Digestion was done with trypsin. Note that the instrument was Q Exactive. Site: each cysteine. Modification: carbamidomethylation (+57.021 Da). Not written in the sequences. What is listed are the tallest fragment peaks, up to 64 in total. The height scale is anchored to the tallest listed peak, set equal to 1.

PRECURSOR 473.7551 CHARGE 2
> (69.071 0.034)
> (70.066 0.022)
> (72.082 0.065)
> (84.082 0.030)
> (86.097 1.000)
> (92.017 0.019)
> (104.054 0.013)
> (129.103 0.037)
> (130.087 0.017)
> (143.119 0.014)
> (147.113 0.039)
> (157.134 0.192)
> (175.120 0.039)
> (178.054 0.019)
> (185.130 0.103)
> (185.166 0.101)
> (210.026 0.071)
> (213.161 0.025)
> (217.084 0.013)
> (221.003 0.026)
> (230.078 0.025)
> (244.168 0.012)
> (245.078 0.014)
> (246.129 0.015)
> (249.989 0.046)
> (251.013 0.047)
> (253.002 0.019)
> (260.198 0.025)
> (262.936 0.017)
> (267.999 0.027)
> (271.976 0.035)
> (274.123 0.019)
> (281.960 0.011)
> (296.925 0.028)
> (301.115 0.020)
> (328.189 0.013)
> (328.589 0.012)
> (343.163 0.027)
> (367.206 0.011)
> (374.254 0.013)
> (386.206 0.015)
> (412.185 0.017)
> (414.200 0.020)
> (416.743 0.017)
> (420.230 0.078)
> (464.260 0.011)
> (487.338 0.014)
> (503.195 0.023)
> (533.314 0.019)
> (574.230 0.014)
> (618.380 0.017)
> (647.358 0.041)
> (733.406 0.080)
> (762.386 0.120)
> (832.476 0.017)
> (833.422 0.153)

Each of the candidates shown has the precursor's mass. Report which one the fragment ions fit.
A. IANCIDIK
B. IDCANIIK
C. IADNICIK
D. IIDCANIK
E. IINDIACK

C, sequence IADNICIK. Matched ions (b and y): 5 for A, 5 for B, 9 for C, 3 for D and 2 for E.

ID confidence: 0.99
Peaks accounted for: y1 +K = 147.113; y2 +I = 260.198; y3 +C = 420.230; y4 +I = 533.314; y5 +N = 647.358; y6 +D = 762.386; y7 +A = 833.422; b2 +IA = 185.130; b4 +DN = 414.200; y1-H2O = 129.103; y1-NH3 = 130.087; a2 = 157.134; a4 = 386.206; DN internal = 230.078; IC-CO internal = 246.129; IC internal = 274.123; ADN internal = 301.115; DNI internal = 343.163; DNIC internal = 503.195; K-NH3 immonium = 84.082; L/I immonium = 86.097
Probably co-isolated: IVDMIAKR (2+), giving y1 = 175.120; b2 = 213.161; b3 = 328.189; y3 = 374.254; y4 = 487.338; y5 = 618.380; y6 = 733.406; y7 = 832.476